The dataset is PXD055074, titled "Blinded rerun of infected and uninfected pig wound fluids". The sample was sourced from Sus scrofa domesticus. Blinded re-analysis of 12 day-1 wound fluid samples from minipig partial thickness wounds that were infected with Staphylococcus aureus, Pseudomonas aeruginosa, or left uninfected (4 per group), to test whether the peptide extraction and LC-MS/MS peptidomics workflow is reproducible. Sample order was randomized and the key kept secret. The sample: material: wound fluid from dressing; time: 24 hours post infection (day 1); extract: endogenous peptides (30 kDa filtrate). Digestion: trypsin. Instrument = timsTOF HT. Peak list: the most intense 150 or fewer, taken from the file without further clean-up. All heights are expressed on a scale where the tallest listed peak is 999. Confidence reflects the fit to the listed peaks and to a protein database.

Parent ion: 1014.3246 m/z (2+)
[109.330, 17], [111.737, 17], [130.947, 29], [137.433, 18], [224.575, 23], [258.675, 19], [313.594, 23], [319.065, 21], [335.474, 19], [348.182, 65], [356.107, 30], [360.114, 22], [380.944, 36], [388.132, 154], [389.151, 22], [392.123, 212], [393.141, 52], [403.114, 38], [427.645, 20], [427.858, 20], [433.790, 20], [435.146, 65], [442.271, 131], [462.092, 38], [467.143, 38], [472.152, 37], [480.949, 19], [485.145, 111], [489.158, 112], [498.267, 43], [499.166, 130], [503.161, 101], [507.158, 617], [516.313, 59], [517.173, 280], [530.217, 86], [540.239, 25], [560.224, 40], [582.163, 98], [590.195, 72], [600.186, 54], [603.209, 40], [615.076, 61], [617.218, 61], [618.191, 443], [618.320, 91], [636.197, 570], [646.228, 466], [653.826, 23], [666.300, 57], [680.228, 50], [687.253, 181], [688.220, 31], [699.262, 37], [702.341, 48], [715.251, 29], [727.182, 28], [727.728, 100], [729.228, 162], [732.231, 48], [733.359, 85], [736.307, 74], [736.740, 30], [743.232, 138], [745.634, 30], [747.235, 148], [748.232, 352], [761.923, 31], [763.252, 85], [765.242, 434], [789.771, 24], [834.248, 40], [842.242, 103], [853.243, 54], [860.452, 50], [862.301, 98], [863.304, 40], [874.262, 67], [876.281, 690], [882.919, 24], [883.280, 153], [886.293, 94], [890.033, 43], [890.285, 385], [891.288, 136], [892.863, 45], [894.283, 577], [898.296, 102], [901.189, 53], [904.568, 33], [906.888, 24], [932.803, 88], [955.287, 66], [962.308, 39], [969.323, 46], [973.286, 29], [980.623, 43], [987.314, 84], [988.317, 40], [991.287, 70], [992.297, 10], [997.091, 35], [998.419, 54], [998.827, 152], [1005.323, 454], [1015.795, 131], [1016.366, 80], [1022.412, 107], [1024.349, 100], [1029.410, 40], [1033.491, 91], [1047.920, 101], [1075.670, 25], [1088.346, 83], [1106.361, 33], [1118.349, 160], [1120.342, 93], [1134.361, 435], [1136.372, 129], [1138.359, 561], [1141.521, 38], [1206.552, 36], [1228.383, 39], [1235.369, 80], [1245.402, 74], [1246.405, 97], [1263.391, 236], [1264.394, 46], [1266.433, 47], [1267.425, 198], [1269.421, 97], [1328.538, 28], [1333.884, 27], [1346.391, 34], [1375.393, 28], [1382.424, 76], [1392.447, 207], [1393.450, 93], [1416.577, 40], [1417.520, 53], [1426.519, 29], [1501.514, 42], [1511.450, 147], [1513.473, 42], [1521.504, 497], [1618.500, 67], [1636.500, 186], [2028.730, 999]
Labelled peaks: y3+ = 392.123 | y5+ = 636.197 | y6+ = 765.242 | y7+ = 894.283 | y12+ = 1511.450 | b3+ = 388.132 | b4+ = 517.173 | b7+ = 876.281 | b8+ = 1005.323 | b9+ = 1134.361 | b10+ = 1263.391 | b11+ = 1392.447 | b13+ = 1636.500 | y4-H2O+ = 503.161 | y5-H2O+ = 618.191 | y6-H2O+ = 747.235 | b4-H2O+ = 499.166 | b6-H2O+ = 743.232 | b8-H2O+ = 987.314 | b10-H2O+ = 1245.402 | b13-H2O+ = 1618.500 | a9+ = 1106.361 | b8-H2O+ isotope = 988.317 | b10-H2O+ isotope = 1246.405 | b10+ isotope = 1264.394 | b11+ isotope = 1393.450
Candidate sequences:
* EEEEDEDEEEEDEDEE - almost certain, 98%
Modified residues: none | Monoisotopic mass: 2026.6295 Da | Precursor mass error: +2.6 ppm | Explained intensity: 36% | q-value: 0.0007 | Residues the ladder does not order: D5-D7, D12-E13, D14-E16